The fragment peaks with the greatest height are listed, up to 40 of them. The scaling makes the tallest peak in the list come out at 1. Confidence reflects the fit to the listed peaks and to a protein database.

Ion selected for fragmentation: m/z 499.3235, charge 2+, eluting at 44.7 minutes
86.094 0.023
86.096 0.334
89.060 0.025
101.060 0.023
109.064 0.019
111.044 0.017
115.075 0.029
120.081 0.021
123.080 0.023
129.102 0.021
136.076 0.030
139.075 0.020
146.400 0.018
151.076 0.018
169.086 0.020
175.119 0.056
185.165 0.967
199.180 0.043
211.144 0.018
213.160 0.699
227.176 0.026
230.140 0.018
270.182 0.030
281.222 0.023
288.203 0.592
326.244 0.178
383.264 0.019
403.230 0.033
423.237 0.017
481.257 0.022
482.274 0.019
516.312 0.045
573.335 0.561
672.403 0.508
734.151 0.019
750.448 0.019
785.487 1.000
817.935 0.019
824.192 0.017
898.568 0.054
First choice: VILVGLDIR (prob. 99%)
Chemical formula: C46H84N12O12; Monoisotopic mass: 996.6332 Da; Precursor mass error: -0.7 ppm; Backbone bonds with an ion: 8 of 8; Observed mass: 996.632 Da; Residues whose order the peaks leave open: none
Annotation:
m/z 175.119: y1
m/z 288.203: y2
m/z 403.230: y3
m/z 516.312: y4
m/z 573.335: y5
m/z 672.403: y6
m/z 785.487: y7
m/z 898.568: y8
m/z 213.160: b2
m/z 326.244: b3
m/z 185.165: a2
m/z 199.180: int. IL-CO
m/z 227.176: int. IL
m/z 270.182: int. LVG
m/z 383.264: int. ILVG
m/z 86.096: imm. L/I

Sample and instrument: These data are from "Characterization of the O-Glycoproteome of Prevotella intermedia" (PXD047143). The sample was obtained from Prevotella intermedia ATCC 25611 = DSM 20706. Sample details: strain: ATCC 25611. Cleavage enzyme: trypsin. What were the spectra measured on? Orbitrap Fusion Lumos.